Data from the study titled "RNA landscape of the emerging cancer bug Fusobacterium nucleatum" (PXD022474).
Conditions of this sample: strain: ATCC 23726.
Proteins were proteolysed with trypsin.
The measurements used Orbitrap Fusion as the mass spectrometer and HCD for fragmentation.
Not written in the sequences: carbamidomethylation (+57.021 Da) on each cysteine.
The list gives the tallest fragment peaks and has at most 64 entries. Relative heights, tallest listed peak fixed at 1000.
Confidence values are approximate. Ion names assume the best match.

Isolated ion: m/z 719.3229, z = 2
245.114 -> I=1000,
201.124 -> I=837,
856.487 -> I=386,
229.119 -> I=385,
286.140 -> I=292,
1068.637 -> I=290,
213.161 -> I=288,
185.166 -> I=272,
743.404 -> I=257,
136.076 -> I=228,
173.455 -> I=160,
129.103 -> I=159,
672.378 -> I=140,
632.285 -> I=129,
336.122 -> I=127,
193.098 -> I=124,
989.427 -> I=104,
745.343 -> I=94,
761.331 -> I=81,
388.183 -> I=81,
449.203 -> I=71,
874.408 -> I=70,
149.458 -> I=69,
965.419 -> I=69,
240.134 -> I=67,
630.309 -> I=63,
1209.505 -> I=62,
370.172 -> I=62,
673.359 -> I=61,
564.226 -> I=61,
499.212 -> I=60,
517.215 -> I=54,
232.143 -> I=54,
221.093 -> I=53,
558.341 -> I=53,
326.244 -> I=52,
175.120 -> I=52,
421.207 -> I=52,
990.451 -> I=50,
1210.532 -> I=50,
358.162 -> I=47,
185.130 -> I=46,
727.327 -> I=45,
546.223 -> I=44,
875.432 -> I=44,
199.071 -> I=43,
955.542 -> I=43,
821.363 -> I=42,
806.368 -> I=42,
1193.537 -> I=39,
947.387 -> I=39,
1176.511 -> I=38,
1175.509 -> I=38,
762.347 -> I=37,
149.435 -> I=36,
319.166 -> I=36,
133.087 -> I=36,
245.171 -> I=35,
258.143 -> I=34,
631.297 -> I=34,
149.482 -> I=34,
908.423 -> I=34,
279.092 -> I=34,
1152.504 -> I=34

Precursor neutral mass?
The m/z less the proton mass (1.00728), all multiplied by 2, is 1436.631 Da.

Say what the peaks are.
245.114 [y2 +PE], 632.285 [y6], 761.331 [y7 +E], 874.408 [y8 +L], 989.427 [y9 +D], 1152.504 [y10 +Y], 1209.505 [y11 +G], 229.119 [b2 +DL], 286.140 [b3 +G], 449.203 [b4 +Y], 564.226 [b5 +D], 806.368 [b7 +LE], 1193.537 [b11], 546.223 [b5-H2O], 1175.509 [b11-H2O], 1176.511 [b11-NH3], 201.124 [a2], 258.143 [a3], 421.207 [a4], 193.098 [int. GY-CO], 221.093 [int. GY], 336.122 [int. GYD], 358.162 [int. DLE], 388.183 [int. KN[Deamidated]GS], 136.076 [imm(Y)]

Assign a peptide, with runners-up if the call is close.
1. DLGYDLEKN[Deamidated]GSPE - strong

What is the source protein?
DNA-directed RNA polymerase subunit alpha (rpoA, Q8RE44), residues 314 to 326.

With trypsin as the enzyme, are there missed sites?
1: after K8.